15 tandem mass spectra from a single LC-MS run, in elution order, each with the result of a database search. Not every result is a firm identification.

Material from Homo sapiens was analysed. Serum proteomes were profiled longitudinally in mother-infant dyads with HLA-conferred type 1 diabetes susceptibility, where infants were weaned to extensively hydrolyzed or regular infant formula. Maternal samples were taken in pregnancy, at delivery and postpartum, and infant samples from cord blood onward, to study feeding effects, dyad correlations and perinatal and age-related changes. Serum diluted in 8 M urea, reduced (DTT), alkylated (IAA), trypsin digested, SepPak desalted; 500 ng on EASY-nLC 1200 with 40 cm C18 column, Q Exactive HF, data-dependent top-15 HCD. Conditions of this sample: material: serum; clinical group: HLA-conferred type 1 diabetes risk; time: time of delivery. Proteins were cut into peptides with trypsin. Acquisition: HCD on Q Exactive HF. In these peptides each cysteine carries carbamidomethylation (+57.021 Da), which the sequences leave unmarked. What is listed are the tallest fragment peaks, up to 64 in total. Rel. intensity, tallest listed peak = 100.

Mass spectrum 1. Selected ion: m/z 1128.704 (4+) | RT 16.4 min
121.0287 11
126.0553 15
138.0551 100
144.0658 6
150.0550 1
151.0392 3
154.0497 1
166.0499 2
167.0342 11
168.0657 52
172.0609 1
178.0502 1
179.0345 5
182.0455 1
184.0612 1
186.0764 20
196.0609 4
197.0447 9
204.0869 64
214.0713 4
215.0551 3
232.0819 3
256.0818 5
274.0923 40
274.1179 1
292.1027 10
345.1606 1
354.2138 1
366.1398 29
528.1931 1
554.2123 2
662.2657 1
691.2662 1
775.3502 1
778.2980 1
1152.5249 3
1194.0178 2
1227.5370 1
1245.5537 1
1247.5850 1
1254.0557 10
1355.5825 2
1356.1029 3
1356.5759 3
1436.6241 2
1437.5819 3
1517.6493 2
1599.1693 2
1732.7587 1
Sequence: ICAMEGLPQKHNFSHCCSK plus an N-glycan near 2206 Da; its composition is open, taking the precursor as the M+2 isotope peak
Conf.: high
Precursor neutral mass: 4510.787 Da
Ion assignments:
y4: 554.21
y5: 691.27
y6: 778.30
b3: 345.16
b6: 662.27
b7: 775.35
HexNAc fragment oxonium: 138.06
HexNAc fragment oxonium: 144.07
HexNAc-2H2O oxonium: 168.07
HexNAc-H2O oxonium: 186.08
HexNAc oxonium: 204.09
NeuAc-H2O oxonium: 274.09
NeuAc oxonium: 292.10
HexHexNAc oxonium: 366.14
Hex2HexNAc oxonium: 528.19
Y0(2+): 1152.52
Y1(2+): 1254.06
Y2(2+): 1355.58
Y3(2+): 1436.62
Y4(2+): 1517.65
int PQK: 354.21

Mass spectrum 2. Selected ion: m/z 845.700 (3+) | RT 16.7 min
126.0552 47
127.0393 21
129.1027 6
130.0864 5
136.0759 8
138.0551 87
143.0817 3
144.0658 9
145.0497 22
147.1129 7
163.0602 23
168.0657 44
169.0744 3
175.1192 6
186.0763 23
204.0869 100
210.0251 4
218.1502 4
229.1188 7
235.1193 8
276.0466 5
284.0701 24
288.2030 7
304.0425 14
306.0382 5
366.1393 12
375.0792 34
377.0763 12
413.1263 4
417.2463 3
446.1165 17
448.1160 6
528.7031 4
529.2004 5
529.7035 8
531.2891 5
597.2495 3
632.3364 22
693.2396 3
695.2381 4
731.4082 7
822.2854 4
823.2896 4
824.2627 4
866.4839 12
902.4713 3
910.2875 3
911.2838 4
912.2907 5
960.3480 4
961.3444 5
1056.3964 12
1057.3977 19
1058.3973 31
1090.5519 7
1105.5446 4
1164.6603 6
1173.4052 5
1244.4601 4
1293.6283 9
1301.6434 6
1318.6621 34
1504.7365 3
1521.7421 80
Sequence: IDSTGN(HexNAc2Hex5)VTNELR
Conf.: high
Monoisotopic mass: 2534.0753 Da | From protein: Attractin (ATRN, O75882) | Residues: 411-422 | Precursor neutral mass: 2534.078 Da
Ion assignments:
y1: 175.12
y2: 288.20
y3: 417.25
y4: 531.29
y5: 632.34
y6: 731.41
y8: 902.47
y10: 1090.55
b2: 229.12
HexNAc fragment oxonium: 138.06
HexNAc fragment oxonium: 144.07
HexNAc-2H2O oxonium: 168.07
HexNAc-H2O oxonium: 186.08
HexNAc oxonium: 204.09
HexHexNAc oxonium: 366.14
Y0: 1318.66
Y1: 1521.74

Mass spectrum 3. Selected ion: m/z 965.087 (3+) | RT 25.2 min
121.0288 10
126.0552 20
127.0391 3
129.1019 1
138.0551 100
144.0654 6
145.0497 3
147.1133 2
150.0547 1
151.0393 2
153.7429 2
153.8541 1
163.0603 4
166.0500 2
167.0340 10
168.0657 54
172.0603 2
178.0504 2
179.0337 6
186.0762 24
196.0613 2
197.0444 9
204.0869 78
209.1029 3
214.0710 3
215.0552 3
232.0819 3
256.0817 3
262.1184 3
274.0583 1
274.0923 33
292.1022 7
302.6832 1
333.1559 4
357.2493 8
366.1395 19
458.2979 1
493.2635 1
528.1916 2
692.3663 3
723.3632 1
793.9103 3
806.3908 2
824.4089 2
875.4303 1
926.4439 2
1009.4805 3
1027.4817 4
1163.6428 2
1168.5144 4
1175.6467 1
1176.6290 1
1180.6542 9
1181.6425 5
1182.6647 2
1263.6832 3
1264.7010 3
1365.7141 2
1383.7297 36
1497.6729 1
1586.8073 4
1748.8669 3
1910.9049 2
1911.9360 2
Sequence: HAN(HexNAc3Hex5NeuAc1)WTLTPLK at M+2
Conf.: high
Monoisotopic mass: 2890.2377 Da | From protein: Serum paraoxonase/arylesterase 1 (PON1, P27169) | Residues: 251-260 | Precursor neutral mass: 2892.239 Da (M+2 peak)
Ion assignments:
y1: 147.11
y3: 357.25
y4: 458.30
b2: 209.10
b6: 723.36
b7: 824.41
y1-H2O: 129.10
b7-H2O: 806.39
HexNAc fragment oxonium: 138.06
HexNAc fragment oxonium: 144.07
HexNAc-2H2O oxonium: 168.07
HexNAc-H2O oxonium: 186.08
HexNAc oxonium: 204.09
NeuAc-H2O oxonium: 274.09
NeuAc oxonium: 292.10
HexHexNAc oxonium: 366.14
Hex2HexNAc oxonium: 528.19
Y1(2+): 692.37
Y2(2+): 793.91
Y0: 1180.65
Y1: 1383.73
Y2: 1586.81
Y3: 1748.87
Y4: 1910.90

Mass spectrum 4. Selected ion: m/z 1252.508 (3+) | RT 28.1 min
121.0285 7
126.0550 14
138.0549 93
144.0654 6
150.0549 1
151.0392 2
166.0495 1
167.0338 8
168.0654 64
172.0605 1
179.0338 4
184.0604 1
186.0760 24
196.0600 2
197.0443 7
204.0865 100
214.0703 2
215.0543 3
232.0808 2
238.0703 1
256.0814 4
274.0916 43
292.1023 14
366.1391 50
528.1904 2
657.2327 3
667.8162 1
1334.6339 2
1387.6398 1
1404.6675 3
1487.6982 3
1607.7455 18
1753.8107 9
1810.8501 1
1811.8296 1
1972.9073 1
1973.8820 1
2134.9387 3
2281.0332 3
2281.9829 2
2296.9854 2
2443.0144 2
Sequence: no reliable match
Precursor neutral mass: 3754.502 Da

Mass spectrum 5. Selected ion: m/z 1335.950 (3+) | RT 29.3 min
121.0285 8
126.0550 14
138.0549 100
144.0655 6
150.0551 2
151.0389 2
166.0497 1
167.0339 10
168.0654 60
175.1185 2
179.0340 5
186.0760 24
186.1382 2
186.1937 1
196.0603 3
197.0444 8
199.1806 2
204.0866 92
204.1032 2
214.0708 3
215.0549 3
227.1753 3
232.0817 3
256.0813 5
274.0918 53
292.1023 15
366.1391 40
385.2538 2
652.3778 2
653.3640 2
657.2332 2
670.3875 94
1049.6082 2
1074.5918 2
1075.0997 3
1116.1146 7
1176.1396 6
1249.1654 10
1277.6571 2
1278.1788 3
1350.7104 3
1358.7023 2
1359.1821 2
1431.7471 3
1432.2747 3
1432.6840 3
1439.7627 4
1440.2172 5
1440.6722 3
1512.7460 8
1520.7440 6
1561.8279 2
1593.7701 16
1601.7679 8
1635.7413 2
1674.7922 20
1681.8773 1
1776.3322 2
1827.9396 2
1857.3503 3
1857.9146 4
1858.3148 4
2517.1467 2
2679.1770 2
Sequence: IIVPLNNREN(HexNAc3Hex5Fuc1NeuAc1)ISDPTSPLR at M+1
Conf.: high
Monoisotopic mass: 4003.8254 Da | From protein: Immunoglobulin J chain (JCHAIN, P01591) | Residues: 62-80 | Precursor neutral mass: 4004.828 Da (M+1 peak)
Ion assignments:
y1: 175.12
y3: 385.25
y6: 670.39
b2: 227.18
b9: 1049.61
y6-H2O: 652.38
y6-NH3: 653.36
a2: 199.18
HexNAc fragment oxonium: 138.05
HexNAc fragment oxonium: 144.07
HexNAc-2H2O oxonium: 168.07
HexNAc-H2O oxonium: 186.08
HexNAc oxonium: 204.09
NeuAc-H2O oxonium: 274.09
NeuAc oxonium: 292.10
HexHexNAc oxonium: 366.14
HexHexNAcNeuAc oxonium: 657.23
Y0(2+): 1074.59
Y1(2+): 1176.14
Y1+Fuc(2+): 1249.17
Y3(2+): 1358.70
Y5(2+): 1520.74
Y0(2+) M+1: 1075.10

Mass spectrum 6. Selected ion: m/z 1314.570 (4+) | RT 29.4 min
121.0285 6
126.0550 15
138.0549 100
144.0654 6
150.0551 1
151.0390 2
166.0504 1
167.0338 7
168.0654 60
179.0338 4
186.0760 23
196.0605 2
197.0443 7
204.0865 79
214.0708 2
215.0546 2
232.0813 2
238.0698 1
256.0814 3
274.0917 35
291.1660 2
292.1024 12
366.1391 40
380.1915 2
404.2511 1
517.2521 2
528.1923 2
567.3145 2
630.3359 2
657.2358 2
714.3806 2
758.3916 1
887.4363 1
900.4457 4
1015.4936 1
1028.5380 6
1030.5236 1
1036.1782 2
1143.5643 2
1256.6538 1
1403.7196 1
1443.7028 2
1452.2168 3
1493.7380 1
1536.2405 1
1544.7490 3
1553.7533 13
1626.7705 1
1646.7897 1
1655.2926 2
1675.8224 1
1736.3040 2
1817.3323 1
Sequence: ELHHLQEQN(HexNAc4Hex5Fuc1NeuAc2)VSNAFLDKGEFYIGSK at M+1
Conf.: high
Monoisotopic mass: 5253.2553 Da | From protein: Ceruloplasmin (CP, P00450) | Residues: 754-778 | Precursor neutral mass: 5254.251 Da (M+1 peak)
Ion assignments:
y3: 291.17
y4: 404.25
y5: 567.31
y6: 714.38
y8: 900.45
y9: 1028.54
y10: 1143.56
y11: 1256.65
y12: 1403.72
y15: 1675.82
b3: 380.19
b4: 517.25
b5: 630.34
b6: 758.39
b7: 887.44
b8: 1015.49
HexNAc fragment oxonium: 138.05
HexNAc fragment oxonium: 144.07
HexNAc-2H2O oxonium: 168.07
HexNAc-H2O oxonium: 186.08
HexNAc oxonium: 204.09
NeuAc-H2O oxonium: 274.09
NeuAc oxonium: 292.10
HexHexNAc oxonium: 366.14
Hex2HexNAc oxonium: 528.19
HexHexNAcNeuAc oxonium: 657.24
Y1(3+): 1036.18
Y0(2+): 1452.22
Y1(2+): 1553.75
Y1+Fuc(2+): 1626.77
Y2(2+): 1655.29
Y3(2+): 1736.30
Y4(2+): 1817.33

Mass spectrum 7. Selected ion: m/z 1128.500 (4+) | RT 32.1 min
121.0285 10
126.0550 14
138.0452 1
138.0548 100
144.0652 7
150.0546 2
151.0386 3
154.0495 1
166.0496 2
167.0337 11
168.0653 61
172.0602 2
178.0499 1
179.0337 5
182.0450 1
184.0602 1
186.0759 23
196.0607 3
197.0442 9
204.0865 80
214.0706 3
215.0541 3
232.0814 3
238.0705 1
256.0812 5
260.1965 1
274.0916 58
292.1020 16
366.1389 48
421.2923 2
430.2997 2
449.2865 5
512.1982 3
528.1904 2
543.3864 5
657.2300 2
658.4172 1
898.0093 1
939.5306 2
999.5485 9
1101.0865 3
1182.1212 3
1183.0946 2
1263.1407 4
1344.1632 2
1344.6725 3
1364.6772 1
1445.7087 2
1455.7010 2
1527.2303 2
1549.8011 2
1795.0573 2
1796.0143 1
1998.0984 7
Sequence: VVLHPN(HexNAc5Hex6Fuc1NeuAc2)YSQVDIGLIK
Conf.: high
Monoisotopic mass: 4509.9665 Da | From protein: Haptoglobin (HP, P00738) | Residues: 236-251 | Precursor neutral mass: 4509.971 Da
Ion assignments:
y2: 260.20
y4: 430.30
y5: 543.39
y6: 658.42
b4: 449.29
a4: 421.29
HexNAc fragment oxonium: 138.05
HexNAc fragment oxonium: 144.07
HexNAc-2H2O oxonium: 168.07
HexNAc-H2O oxonium: 186.08
HexNAc oxonium: 204.09
NeuAc-H2O oxonium: 274.09
NeuAc oxonium: 292.10
HexHexNAc oxonium: 366.14
HexHexNAcFuc oxonium: 512.20
Hex2HexNAc oxonium: 528.19
HexHexNAcNeuAc oxonium: 657.23
Y0(2+): 898.01
Y1(2+): 999.55
Y2(2+): 1101.09
Y3(2+): 1182.12
Y4(2+): 1263.14
Y5(2+): 1344.16
Y1: 1998.10
Y5(2+) M+1: 1344.67

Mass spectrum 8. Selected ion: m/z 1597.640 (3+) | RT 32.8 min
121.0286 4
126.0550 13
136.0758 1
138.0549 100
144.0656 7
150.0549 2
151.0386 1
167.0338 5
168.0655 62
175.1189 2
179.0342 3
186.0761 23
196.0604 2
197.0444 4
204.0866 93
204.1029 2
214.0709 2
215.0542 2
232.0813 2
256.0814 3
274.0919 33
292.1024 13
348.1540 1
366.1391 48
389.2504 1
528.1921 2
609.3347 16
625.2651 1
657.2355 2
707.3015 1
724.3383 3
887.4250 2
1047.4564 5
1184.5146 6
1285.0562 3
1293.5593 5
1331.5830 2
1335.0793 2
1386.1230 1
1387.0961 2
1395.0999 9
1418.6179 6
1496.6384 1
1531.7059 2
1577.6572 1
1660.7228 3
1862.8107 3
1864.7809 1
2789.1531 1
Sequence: SPYYN(HexNAc4Hex5NeuAc2)VSDEISFHCYDGYTLR
Conf.: high
Monoisotopic mass: 4789.8894 Da | From protein: Complement factor B (CFB, P00751) | Residues: 118-138 | Precursor neutral mass: 4789.898 Da
Ion assignments:
y1: 175.12
y3: 389.25
y5: 609.33
y7: 887.43
y8: 1047.46
y9: 1184.51
y10: 1331.58
y11: 1418.62
y12: 1531.71
y15: 1862.81
b3: 348.15
b5: 625.27
b6-NH3: 707.30
HexNAc fragment oxonium: 138.05
HexNAc fragment oxonium: 144.07
HexNAc-2H2O oxonium: 168.07
HexNAc-H2O oxonium: 186.08
HexNAc oxonium: 204.09
NeuAc-H2O oxonium: 274.09
NeuAc oxonium: 292.10
HexHexNAc oxonium: 366.14
Hex2HexNAc oxonium: 528.19
HexHexNAcNeuAc oxonium: 657.24
Y0(2+): 1293.56
Y1(2+): 1395.10
Y2(2+): 1496.64
Y3(2+): 1577.66
immonium Y: 136.08

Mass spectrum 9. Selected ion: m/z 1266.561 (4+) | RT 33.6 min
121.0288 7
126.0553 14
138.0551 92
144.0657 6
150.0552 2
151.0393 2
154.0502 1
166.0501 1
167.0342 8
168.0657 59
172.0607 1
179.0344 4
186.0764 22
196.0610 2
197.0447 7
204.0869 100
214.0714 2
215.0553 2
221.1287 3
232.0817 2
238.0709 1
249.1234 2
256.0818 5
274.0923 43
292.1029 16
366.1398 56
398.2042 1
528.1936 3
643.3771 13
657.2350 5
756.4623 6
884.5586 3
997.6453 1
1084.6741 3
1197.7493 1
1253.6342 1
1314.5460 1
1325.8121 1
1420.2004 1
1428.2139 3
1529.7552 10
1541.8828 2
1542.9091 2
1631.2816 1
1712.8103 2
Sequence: TFSSMTCASGANVSEQLSLKLPSNVVK carrying about 2206 Da of N-glycan of unsettled composition, taking the precursor as the M+2 isotope peak
Conf.: high
Precursor neutral mass: 5062.215 Da
Ion assignments:
y6: 643.38
y7: 756.46
y8: 884.56
y9: 997.65
y10: 1084.67
y11: 1197.75
y12: 1325.81
y14: 1541.88
b2: 249.12
b13: 1314.55
a2: 221.13
HexNAc fragment oxonium: 138.06
HexNAc fragment oxonium: 144.07
HexNAc-2H2O oxonium: 168.07
HexNAc-H2O oxonium: 186.08
HexNAc oxonium: 204.09
NeuAc-H2O oxonium: 274.09
NeuAc oxonium: 292.10
HexHexNAc oxonium: 366.14
Hex2HexNAc oxonium: 528.19
HexHexNAcNeuAc oxonium: 657.24
Y0(2+): 1428.21
Y1(2+): 1529.76
Y2(2+): 1631.28
int PSNV: 398.20

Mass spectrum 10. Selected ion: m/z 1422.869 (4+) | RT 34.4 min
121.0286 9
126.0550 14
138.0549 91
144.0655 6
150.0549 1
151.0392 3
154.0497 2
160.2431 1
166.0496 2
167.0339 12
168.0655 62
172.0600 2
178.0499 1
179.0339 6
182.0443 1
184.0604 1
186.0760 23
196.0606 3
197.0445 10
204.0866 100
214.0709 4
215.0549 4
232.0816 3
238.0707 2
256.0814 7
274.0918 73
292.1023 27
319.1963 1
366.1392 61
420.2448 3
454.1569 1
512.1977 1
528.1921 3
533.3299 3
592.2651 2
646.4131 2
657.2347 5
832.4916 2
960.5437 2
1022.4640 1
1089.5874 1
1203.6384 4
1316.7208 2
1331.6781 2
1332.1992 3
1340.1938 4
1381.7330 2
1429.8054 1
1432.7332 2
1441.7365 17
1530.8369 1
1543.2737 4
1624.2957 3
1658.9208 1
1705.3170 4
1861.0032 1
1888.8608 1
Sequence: MVSHHN(HexNAc5Hex6Fuc1NeuAc3)LTTGATLINEQWLLTTAK at M+2
Conf.: high
Monoisotopic mass: 5685.4430 Da | Precursor neutral mass: 5687.447 Da (M+2 peak)
Ion assignments:
y3: 319.20
y4: 420.24
y5: 533.33
y6: 646.41
y7: 832.49
y8: 960.54
y9: 1089.59
y10: 1203.64
y11: 1316.72
y12: 1429.81
y13: 1530.84
y15: 1658.92
y17: 1861.00
b5: 592.27
HexNAc fragment oxonium: 138.05
HexNAc fragment oxonium: 144.07
HexNAc-2H2O oxonium: 168.07
HexNAc-H2O oxonium: 186.08
HexNAc oxonium: 204.09
NeuAc-H2O oxonium: 274.09
NeuAc oxonium: 292.10
HexHexNAc oxonium: 366.14
HexHexNAcFuc oxonium: 512.20
Hex2HexNAc oxonium: 528.19
HexHexNAcNeuAc oxonium: 657.23
Y0(2+): 1340.19
Y1(2+): 1441.74
Y2(2+): 1543.27
Y3(2+): 1624.30
Y4(2+): 1705.32

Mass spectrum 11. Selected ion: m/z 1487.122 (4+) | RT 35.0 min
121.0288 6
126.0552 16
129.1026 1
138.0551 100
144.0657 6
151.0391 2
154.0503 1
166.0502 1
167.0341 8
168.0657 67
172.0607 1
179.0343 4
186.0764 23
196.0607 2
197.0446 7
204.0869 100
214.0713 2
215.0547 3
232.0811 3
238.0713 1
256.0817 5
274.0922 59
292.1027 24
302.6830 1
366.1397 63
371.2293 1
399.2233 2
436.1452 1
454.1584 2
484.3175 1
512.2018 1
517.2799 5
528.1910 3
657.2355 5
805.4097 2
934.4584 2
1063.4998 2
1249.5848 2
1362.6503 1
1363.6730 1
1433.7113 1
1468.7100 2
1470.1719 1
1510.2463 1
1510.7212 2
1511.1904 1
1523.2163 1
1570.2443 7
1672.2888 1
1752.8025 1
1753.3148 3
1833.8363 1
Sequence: LKELPGVCN(HexNAc5Hex6Fuc1NeuAc3)ETMMALWEECKPCLK at M+2
Conf.: high
Monoisotopic mass: 5942.4354 Da | From protein: Clusterin (CLU, P10909) | Residues: 95-118 | Precursor neutral mass: 5944.459 Da (M+2 peak)
Ion assignments:
y4: 517.28
y6: 805.41
y7: 934.46
y8: 1063.50
y9: 1249.58
y10: 1362.65
y11: 1433.71
b3: 371.23
b4: 484.32
y1-H2O: 129.10
HexNAc fragment oxonium: 138.06
HexNAc fragment oxonium: 144.07
HexNAc-2H2O oxonium: 168.07
HexNAc-H2O oxonium: 186.08
HexNAc oxonium: 204.09
NeuAc-H2O oxonium: 274.09
NeuAc oxonium: 292.10
HexHexNAc oxonium: 366.14
HexHexNAcFuc oxonium: 512.20
Hex2HexNAc oxonium: 528.19
HexHexNAcNeuAc oxonium: 657.24
Y0(2+): 1468.71
Y1(2+): 1570.24
Y3(2+): 1752.80
Y4(2+): 1833.84
Y3(2+) M+1: 1753.31

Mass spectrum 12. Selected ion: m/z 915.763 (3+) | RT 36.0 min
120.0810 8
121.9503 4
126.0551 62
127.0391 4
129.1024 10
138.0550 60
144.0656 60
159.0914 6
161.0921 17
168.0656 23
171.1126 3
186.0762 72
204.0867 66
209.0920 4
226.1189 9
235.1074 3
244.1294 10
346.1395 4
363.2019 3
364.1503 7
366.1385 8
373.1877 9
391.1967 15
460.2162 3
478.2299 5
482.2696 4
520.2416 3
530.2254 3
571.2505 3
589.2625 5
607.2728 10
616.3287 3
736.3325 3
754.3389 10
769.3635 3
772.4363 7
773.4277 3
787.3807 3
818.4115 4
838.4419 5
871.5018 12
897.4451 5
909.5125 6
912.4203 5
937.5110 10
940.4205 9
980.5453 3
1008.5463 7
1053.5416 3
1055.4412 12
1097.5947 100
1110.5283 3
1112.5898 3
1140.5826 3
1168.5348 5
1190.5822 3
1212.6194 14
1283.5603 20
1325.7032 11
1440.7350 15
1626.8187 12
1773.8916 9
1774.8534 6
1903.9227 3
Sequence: DKFSEFWDLDPEVRPTSAVAA plus O-linked sugar of composition HexNAc1Hex1 (+365.132 Da), site not determined
Conf.: high
Precursor neutral mass: 2744.267 Da
Ion assignments:
y2: 161.09
y7: 616.33
y8: 772.44
y9: 871.50
y11: 1097.59
y12: 1212.62
y13: 1325.70
y14: 1440.74
y15: 1626.82
y16: 1773.89
b2: 244.13
b3: 391.20
b4: 478.23
b5: 607.27
b6: 754.34
b7: 940.42
b8: 1055.44
b9: 1168.53
b10: 1283.56
b19(2+): 1110.53
b2-H2O: 226.12
b3-H2O: 373.19
b4-H2O: 460.22
b5-H2O: 589.26
b6-H2O: 736.33
a3: 363.20
a7: 912.42
HexNAc fragment oxonium: 138.06
HexNAc fragment oxonium: 144.07
HexNAc-2H2O oxonium: 168.07
HexNAc-H2O oxonium: 186.08
HexNAc oxonium: 204.09
HexHexNAc oxonium: 366.14
Y0(2+): 1190.58
int AV: 171.11
int FS: 235.11
int FSE-H2O: 346.14
int FSE: 364.15
int PEVR: 482.27
int WDLD: 530.23
immonium F: 120.08
immonium W: 159.09

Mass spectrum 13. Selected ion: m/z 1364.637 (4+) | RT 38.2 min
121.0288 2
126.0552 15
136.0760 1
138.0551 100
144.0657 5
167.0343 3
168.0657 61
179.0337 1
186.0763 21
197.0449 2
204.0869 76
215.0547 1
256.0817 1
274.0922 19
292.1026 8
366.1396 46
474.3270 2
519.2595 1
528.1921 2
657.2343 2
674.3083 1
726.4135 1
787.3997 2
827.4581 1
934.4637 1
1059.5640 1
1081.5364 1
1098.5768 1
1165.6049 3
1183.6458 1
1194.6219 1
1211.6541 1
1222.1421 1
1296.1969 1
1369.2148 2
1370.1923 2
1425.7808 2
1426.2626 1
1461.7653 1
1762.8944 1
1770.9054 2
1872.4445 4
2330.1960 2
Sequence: YLGN(HexNAc4Hex5NeuAc1)ATAIFFLPDEGKLQHLENELTHDIITK at M+1
Conf.: high
Monoisotopic mass: 5453.5071 Da | From protein: Alpha-1-antitrypsin (SERPINA1, P01009) | Residues: 268-298 | Precursor neutral mass: 5454.519 Da (M+1 peak)
Ion assignments:
y4: 474.33
y6: 726.41
y7: 827.46
y10: 1183.65
y12: 1425.78
y18(2+): 1059.56
y20: 2330.20
y20(2+): 1165.60
y21(2+): 1222.14
y23(2+): 1369.21
b5: 519.26
b10: 1098.58
b11: 1211.65
b7-NH3: 674.31
b8-NH3: 787.40
b9-NH3: 934.46
b10-NH3: 1081.54
b11-NH3: 1194.62
HexNAc fragment oxonium: 138.06
HexNAc fragment oxonium: 144.07
HexNAc-2H2O oxonium: 168.07
HexNAc-H2O oxonium: 186.08
HexNAc oxonium: 204.09
NeuAc-H2O oxonium: 274.09
NeuAc oxonium: 292.10
HexHexNAc oxonium: 366.14
Hex2HexNAc oxonium: 528.19
HexHexNAcNeuAc oxonium: 657.23
Y0(2+): 1770.91
Y1(2+): 1872.44
immonium Y: 136.08

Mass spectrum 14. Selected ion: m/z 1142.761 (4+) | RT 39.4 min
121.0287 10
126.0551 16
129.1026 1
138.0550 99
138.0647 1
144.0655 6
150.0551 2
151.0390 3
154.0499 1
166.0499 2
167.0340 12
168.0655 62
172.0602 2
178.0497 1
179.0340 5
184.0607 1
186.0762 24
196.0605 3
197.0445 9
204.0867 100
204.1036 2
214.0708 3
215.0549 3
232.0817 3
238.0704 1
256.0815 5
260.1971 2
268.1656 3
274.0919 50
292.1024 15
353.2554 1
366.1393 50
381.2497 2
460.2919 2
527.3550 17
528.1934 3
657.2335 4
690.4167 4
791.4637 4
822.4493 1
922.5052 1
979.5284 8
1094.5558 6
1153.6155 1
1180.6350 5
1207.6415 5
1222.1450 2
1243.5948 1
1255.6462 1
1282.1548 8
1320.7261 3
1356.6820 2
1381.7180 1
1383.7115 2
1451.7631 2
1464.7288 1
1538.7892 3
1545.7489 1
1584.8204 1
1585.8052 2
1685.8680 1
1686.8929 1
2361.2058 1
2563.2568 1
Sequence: KAFITNFSMIIDGMTYPGIIK, glycosylated (about 2206 Da of glycan, composition uncertain), taking the precursor as the M+2 isotope peak
Conf.: high
Precursor neutral mass: 4567.015 Da
Ion assignments:
y2: 260.20
y5: 527.36
y6: 690.42
y7: 791.46
y8: 922.51
y9: 979.53
y10: 1094.56
y11: 1207.64
y12: 1320.73
y13: 1451.76
y14: 1538.79
y15: 1685.87
b4: 460.29
b7: 822.45
b10: 1153.62
b12: 1381.72
y1-H2O: 129.10
HexNAc fragment oxonium: 138.06
HexNAc fragment oxonium: 144.07
HexNAc-2H2O oxonium: 168.07
HexNAc-H2O oxonium: 186.08
HexNAc oxonium: 204.09
NeuAc-H2O oxonium: 274.09
NeuAc oxonium: 292.10
HexHexNAc oxonium: 366.14
Hex2HexNAc oxonium: 528.19
HexHexNAcNeuAc oxonium: 657.23
Y0(2+): 1180.64
Y1(2+): 1282.15
Y2(2+): 1383.71
Y3(2+): 1464.73
Y4(2+): 1545.75
int PGI: 268.17
int PGII: 381.25

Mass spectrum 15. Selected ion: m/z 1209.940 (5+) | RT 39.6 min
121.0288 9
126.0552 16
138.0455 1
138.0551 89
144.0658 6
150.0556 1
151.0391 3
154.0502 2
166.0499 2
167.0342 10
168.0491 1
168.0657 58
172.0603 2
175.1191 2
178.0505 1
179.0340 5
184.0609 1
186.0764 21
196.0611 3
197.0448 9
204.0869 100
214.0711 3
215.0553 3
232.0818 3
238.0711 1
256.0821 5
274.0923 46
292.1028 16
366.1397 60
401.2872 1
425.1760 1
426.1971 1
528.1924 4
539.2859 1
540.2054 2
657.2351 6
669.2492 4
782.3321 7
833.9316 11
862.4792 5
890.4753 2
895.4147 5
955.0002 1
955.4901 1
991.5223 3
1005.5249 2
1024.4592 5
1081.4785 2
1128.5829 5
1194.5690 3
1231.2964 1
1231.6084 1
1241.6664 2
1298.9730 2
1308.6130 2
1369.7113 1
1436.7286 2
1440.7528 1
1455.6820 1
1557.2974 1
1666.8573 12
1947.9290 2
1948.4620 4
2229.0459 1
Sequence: no confident match
Precursor neutral mass: 6044.664 Da